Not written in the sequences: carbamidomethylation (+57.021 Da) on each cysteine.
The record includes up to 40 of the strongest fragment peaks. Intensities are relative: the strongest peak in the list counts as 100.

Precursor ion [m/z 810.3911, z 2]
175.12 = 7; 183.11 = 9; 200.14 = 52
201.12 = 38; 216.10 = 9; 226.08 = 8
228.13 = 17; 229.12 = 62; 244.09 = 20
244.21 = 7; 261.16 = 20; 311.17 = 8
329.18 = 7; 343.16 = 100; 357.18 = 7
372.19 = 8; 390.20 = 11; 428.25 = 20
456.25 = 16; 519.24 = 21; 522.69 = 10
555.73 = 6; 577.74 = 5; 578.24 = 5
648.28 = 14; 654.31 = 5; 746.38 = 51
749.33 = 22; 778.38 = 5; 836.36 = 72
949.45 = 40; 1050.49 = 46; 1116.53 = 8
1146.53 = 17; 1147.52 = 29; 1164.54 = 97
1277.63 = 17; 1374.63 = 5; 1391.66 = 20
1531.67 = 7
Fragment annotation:
ion	m/z
NI-28 internal	200.14
a2	201.12
NT internal	216.10
EN-18 internal	226.08
NI internal	228.13
b2	229.12
EN internal	244.09
y2	261.16
INT-18 internal	311.17
INT internal	329.18
b3	343.16
ENI internal	357.18
y3-18	372.19
y3	390.20
a4	428.25
b4	456.25
y4	519.24
y5	648.28
b6-17	654.31
y6	749.33
y7	836.36
y8	949.45
y9	1050.49
y10-18	1146.53
y10-17	1147.52
y10	1164.54
y11	1277.63
y12-17	1374.63
y12	1391.66
Plausible peptides: {"VENINTLSTEEENK": "confident"}
PTMs: none | Molecular formula: C66H110N18O29 | Share of listed intensity explained: 87% | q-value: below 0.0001 | Precursor neutral mass: 1618.768 Da

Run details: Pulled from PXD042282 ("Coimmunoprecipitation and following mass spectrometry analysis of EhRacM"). The sample is from Entamoeba histolytica HM-1:IMSS. Recorded for this sample: strain: HM-1:IMSS; material: trophozoites; genotype: HA-EhRacM overexpression; treatment: DSP crosslinking; medium: BIS medium; extract: anti-HA co-immunoprecipitation eluate. The digestion used trypsin. Run on Orbitrap Fusion Lumos.